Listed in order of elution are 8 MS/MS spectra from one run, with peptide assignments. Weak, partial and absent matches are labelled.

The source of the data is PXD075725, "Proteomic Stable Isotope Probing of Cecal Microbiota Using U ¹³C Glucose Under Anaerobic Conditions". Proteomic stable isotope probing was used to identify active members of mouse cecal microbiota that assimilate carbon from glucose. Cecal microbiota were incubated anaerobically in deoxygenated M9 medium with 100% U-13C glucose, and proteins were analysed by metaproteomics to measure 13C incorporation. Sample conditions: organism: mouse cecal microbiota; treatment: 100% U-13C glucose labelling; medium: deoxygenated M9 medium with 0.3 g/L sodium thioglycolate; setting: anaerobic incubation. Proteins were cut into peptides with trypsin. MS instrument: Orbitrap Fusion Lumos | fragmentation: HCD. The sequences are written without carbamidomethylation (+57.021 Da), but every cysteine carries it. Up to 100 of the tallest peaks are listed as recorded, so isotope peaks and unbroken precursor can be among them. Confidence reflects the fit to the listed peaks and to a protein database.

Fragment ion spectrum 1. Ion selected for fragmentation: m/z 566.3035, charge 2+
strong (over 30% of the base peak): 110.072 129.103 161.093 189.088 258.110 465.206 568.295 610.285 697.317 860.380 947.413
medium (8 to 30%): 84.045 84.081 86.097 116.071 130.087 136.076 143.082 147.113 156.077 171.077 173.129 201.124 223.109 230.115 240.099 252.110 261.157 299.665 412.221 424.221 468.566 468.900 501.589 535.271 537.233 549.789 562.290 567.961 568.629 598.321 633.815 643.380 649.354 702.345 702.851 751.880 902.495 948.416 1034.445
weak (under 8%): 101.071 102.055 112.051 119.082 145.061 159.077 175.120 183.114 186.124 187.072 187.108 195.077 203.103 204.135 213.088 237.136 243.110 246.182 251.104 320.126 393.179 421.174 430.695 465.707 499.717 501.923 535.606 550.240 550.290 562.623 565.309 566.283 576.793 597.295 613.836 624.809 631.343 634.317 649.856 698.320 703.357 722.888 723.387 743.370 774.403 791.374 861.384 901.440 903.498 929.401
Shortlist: {"TQSATPATINK": "tentative"}
Observed mass: 1130.592 Da
Peaks accounted for:
m/z 129.103: y1-H2O
m/z 261.157: y2
m/z 230.115: b2
m/z 84.081: imm(K-NH3)
m/z 147.113: y1
m/z 902.495: y9
m/z 86.097: imm(L/I)
m/z 84.045: imm(Q-NH3)
m/z 643.380: y6
m/z 130.087: y1-NH3
m/z 903.498: y9 13C
m/z 101.071: imm(Q)
m/z 213.088: b2-NH3

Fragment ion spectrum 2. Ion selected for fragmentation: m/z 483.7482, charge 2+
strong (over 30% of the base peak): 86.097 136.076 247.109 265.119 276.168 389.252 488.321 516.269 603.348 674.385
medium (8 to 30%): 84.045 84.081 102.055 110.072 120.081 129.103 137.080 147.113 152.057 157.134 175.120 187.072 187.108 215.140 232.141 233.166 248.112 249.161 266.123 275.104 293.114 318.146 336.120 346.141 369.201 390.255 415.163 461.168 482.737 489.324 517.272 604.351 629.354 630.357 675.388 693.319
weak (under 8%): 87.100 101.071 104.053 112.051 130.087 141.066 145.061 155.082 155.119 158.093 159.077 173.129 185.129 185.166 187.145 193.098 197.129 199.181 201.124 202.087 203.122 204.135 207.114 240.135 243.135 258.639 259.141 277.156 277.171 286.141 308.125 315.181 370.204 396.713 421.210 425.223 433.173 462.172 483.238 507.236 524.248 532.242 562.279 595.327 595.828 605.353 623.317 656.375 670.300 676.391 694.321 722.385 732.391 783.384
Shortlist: {"EYADVITR": "confident"}
Observed mass: 965.482 Da
Peaks accounted for:
m/z 136.076: imm(Y)
m/z 86.097: imm(L/I)
m/z 389.252: y3
m/z 674.385: y6
m/z 265.119: a2
m/z 603.348: y5
m/z 488.321: y4
m/z 276.168: y2
m/z 175.120: y1
m/z 461.168: b4-H2O
m/z 675.388: y6 13C
m/z 604.351: y5 13C
m/z 275.104: b2-H2O
m/z 489.324: y4 13C
m/z 390.255: y3 13C
m/z 346.141: b3-H2O
m/z 84.045: imm(E-H2O)
m/z 187.072: internal AD
m/z 215.140: internal IT
m/z 102.055: a1
m/z 137.080: imm(Y) 13C
m/z 266.123: a2 13C
m/z 293.114: b2
m/z 259.141: y2-NH3
m/z 462.172: b4-H2O 13C
m/z 159.077: internal AD-CO
m/z 676.391: y6 13C2
m/z 197.129: internal IT-H2O
m/z 605.353: y5 13C2
m/z 286.141: internal ADV
m/z 187.145: internal IT-CO
m/z 87.100: imm(L/I) 13C
m/z 277.171: y2 13C
m/z 158.093: y1-NH3
m/z 656.375: y6-H2O

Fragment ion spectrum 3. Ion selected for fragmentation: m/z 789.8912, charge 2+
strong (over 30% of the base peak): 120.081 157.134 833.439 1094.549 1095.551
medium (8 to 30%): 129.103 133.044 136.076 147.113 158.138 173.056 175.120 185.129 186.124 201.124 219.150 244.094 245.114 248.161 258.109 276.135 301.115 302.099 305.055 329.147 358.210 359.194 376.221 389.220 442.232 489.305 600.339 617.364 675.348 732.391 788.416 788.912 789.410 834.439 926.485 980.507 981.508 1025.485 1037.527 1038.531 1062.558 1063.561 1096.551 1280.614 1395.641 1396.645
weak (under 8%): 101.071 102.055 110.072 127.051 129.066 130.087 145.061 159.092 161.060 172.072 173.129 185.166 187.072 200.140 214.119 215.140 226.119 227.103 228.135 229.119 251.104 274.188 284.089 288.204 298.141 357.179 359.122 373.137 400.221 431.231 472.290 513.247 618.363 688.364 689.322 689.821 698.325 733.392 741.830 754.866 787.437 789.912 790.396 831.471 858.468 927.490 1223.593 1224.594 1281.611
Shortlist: unidentified
Observed mass: 1577.768 Da

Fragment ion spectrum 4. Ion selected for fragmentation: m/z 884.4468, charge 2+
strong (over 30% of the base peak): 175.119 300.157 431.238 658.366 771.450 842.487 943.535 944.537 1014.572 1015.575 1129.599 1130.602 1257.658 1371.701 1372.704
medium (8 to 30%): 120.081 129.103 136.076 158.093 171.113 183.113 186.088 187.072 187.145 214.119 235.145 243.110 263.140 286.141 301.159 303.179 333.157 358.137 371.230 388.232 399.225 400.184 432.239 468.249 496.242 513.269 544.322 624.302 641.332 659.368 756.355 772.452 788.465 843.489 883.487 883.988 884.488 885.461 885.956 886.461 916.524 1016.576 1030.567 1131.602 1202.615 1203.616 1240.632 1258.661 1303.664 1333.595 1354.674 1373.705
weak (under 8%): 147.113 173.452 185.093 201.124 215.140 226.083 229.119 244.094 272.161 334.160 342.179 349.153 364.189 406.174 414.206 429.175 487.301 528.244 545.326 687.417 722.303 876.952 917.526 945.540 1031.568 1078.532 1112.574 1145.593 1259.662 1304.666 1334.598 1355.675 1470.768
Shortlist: not identified
Observed mass: 1766.879 Da

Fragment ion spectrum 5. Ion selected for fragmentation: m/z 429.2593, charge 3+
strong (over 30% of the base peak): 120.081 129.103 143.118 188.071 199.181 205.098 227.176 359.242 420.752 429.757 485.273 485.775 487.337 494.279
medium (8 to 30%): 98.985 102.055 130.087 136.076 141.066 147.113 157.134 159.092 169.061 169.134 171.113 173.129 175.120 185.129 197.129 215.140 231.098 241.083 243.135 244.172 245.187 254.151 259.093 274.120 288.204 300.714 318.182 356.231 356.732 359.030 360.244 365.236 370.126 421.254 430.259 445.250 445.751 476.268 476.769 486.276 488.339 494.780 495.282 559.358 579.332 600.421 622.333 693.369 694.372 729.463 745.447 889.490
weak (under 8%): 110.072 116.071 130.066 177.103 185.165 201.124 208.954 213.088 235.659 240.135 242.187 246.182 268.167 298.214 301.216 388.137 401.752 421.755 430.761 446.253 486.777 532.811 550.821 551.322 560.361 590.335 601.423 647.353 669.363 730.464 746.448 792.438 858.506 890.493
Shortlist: {"IIGLPVAGFDRK": "fairly confident"}
Observed mass: 1284.756 Da
Peaks accounted for:
m/z 199.181: a2
m/z 129.103: y1-H2O
m/z 120.081: imm(F)
m/z 227.176: b2
m/z 445.250: y8 2+
m/z 693.369: y6
m/z 445.751: y8 2+ 13C
m/z 147.113: y1
m/z 694.372: y6 13C
m/z 130.087: y1-NH3
m/z 889.490: y8
m/z 622.333: y5
m/z 792.438: y7
m/z 268.167: internal GLP
m/z 446.253: y8 2+ 13C2
m/z 890.493: y8 13C
Likely also present: EGLEEELKALR (3+), giving y1 175.120, y2 288.204, y3 359.242, y4 487.337, y5 600.421, y6 729.463, y7 858.506

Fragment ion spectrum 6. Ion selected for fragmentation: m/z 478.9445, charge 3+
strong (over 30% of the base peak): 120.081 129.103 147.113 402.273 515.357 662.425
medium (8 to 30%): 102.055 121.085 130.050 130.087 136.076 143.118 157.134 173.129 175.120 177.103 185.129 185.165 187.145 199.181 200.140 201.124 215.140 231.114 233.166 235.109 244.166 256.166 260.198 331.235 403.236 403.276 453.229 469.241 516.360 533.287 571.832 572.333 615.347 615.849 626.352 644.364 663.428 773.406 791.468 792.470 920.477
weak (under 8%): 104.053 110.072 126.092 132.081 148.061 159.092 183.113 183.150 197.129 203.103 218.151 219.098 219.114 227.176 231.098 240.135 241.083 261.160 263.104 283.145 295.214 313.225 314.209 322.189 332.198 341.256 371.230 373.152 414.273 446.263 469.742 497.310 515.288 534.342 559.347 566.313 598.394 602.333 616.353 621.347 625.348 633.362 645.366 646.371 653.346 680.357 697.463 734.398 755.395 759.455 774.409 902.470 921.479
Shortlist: no reliable match
Observed mass: 1433.812 Da

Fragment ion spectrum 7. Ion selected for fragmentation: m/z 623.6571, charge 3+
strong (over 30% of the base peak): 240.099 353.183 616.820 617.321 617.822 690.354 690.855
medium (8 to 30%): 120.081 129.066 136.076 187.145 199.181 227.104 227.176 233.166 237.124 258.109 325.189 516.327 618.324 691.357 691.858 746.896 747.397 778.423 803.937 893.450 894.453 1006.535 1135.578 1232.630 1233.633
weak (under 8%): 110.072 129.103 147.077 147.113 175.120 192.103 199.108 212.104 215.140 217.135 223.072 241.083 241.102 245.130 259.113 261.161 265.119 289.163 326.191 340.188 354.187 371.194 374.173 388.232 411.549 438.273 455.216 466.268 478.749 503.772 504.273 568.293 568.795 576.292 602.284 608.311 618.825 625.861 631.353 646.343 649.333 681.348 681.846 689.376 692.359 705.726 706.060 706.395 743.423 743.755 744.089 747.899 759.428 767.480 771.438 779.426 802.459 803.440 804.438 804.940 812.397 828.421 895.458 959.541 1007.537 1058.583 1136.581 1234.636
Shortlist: {"TLLFDHVSPPVDEIMR": "tentative"}
Observed mass: 1867.949 Da
Peaks accounted for:
m/z 120.081: imm(F)
m/z 187.145: a2
m/z 175.120: y1
m/z 215.140: b2
m/z 110.072: imm(H)
m/z 478.749: y8 2+

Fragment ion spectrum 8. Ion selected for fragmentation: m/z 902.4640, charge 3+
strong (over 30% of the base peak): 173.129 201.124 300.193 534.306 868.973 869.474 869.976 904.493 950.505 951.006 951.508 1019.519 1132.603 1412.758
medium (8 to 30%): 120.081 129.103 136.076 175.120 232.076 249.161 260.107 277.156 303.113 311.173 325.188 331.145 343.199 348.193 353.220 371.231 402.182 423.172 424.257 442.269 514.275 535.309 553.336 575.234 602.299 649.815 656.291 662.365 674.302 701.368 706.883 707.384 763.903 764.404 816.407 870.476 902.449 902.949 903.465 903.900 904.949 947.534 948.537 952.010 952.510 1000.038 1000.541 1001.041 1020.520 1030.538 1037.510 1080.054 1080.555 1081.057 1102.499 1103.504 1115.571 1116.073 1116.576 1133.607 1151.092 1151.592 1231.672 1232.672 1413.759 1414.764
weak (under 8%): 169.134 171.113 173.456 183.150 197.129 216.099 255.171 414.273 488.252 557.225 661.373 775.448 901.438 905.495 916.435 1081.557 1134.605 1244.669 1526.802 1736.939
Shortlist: unidentified
Observed mass: 2704.370 Da